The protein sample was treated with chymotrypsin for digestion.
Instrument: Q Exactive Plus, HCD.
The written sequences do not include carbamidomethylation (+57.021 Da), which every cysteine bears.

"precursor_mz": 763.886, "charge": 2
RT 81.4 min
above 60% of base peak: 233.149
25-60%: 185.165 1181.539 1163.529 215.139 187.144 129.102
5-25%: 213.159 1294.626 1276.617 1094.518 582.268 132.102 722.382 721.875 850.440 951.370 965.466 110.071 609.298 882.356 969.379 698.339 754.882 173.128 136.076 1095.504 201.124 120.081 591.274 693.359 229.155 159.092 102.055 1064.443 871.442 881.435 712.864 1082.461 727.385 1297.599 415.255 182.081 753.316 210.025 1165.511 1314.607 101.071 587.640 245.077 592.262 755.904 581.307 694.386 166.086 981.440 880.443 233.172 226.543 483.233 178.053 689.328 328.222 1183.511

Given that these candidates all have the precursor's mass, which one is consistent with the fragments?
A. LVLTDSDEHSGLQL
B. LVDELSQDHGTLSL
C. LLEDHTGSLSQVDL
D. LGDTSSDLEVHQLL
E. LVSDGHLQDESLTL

LVSDGHLQDESLTL (E). How many b and y ions does each candidate match? 4 for A, 5 for B, 2 for C, 2 for D and 14 for E.

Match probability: 99%
Matched peaks: 101.07 -> Q immonium, 102.06 -> E immonium, 110.07 -> H immonium, 132.10 -> y1, 173.13 -> int SL-CO, 185.17 -> a2, 201.12 -> int SL, 213.16 -> b2, 215.14 -> y2-H2O, 233.15 -> y2, 245.08 -> int DE, 328.22 -> y3-H2O, 415.26 -> y4-H2O, 483.23 -> b9(2+), 581.31 -> a6, 582.27 -> b11-H2O(2+), 591.27 -> b11(2+), 609.30 -> b6, 689.33 -> b13-H2O(2+), 694.39 -> a7, 698.34 -> b13(2+), 722.38 -> b7, 754.88 -> precursor-H2O(2+), 850.44 -> b8, 965.47 -> b9, 1094.52 -> b10, 1163.53 -> b11-H2O, 1181.54 -> b11, 1276.62 -> b12-H2O, 1294.63 -> b12, 1297.60 -> y12-NH3, 1314.61 -> y12